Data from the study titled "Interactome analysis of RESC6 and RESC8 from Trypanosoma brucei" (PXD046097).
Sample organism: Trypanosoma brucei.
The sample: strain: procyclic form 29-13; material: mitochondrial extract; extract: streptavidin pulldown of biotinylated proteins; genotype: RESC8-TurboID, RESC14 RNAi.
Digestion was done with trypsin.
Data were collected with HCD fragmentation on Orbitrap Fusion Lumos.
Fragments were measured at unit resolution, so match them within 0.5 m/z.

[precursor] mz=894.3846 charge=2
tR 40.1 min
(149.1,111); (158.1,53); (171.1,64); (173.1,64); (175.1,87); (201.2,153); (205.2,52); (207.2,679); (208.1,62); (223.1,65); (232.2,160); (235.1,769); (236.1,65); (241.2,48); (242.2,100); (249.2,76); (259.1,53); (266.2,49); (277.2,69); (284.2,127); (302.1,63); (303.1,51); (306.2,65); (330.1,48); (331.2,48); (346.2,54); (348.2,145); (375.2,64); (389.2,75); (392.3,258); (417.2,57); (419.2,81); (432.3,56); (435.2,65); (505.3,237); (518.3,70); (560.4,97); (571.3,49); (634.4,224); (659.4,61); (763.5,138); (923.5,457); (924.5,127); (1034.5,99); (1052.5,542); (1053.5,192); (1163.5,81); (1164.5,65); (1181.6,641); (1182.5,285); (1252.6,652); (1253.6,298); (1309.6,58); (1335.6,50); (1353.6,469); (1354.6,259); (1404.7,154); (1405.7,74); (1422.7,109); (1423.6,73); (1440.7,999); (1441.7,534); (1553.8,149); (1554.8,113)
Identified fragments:
- y1 +R, 175.1
- y2 +G, 232.2
- y3 +C(+57.02), 392.3
- y4 +L, 505.3
- y5 +E, 634.4
- y6 +E, 763.5
- y7 +C(+57.02), 923.5
- y8 +E, 1052.5
- y9 +E, 1181.6
- y10 +A, 1252.6
- y11 +T, 1353.6
- y12 +S, 1440.7
- y13 +I, 1553.8
- b2 +AY, 235.1
- b3 +I, 348.2
- b4 +S, 435.2
- y1-NH3, 158.1
- y3-NH3, 375.2
- y8-H2O, 1034.5
- y9-H2O, 1163.5
- y11-H2O, 1335.6
- y12-H2O, 1422.7
- b3-H2O, 330.1
- b4-H2O, 417.2
- a2, 207.2
- y7 isotope, 924.5
- y8 isotope, 1053.5
- y9 isotope, 1182.5
- y10 isotope, 1253.6
- y11 isotope, 1354.6
- y12 isotope, 1441.7
- y13 isotope, 1554.8
Assignment: AYISTAEEC(+57.02)EELC(+57.02)GR (prob. 0.99)
Precursor error: +2.5 ppm
Matched intensity: 79%
Cleavages seen: 13 of 14
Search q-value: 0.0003
Protein: Acetyl-CoA carboxylase, putative (Tb08.10K10.720, Q57YR7)
Position in protein: 196-210
Organism: Trypanosoma brucei